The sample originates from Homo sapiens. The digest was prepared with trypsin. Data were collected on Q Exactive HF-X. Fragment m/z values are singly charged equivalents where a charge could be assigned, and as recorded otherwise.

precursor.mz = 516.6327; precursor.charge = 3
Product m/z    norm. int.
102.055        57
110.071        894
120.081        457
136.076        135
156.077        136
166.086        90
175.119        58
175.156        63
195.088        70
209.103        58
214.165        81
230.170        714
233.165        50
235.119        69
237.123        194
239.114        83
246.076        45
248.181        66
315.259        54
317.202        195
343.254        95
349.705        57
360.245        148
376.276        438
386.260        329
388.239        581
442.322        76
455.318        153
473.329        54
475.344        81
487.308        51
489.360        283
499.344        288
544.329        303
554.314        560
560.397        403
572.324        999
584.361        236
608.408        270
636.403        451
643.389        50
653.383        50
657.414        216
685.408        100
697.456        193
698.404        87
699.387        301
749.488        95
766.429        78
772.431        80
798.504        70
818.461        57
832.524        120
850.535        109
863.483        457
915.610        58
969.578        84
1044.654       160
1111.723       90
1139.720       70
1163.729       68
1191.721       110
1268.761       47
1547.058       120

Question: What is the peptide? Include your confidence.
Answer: (tmt)-SAPSIPK(tmt)ENF [99%]

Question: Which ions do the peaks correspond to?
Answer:
166.086  y1
766.429  y4
863.483  y5
317.202  b1
388.239  b2
572.324  b4
685.408  b5
1139.720  b7
1268.761  b8
554.314  b4-H2O
360.245  a2
544.329  a4
657.414  a5
1111.723  a7
584.361  int(PK(tmt)E)
698.404  int(PK(tmt)EN)
102.055  E immonium
120.081  F immonium
230.170  tag ion

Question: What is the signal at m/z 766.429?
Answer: The m/z 766.429 peak is y4, meaning the last 4 residues (KENF), charge 1+.

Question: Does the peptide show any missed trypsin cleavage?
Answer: The peptide has 1, after K7.

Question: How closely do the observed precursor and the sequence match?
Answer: Theoretical m/z 516.6326; mass error +0.1 ppm.